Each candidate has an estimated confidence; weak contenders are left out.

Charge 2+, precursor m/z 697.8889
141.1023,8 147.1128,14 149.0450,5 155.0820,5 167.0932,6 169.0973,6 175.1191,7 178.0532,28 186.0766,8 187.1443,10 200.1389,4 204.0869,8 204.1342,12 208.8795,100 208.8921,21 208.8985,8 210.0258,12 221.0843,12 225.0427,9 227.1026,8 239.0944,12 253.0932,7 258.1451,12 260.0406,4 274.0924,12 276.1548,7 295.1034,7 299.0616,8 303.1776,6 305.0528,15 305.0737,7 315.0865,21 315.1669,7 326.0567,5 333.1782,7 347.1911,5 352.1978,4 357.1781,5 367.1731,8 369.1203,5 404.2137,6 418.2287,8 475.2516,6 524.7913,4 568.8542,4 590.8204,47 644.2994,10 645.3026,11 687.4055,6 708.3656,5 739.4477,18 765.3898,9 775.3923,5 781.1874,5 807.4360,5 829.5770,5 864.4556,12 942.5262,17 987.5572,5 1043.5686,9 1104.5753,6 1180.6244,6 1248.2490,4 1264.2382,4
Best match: no reliable match
Neutral mass: 1393.763 Da

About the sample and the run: Species of origin: Mus musculus. Cleavage enzyme: trypsin. The spectra come from Q Exactive HF, and fragmentation was by HCD.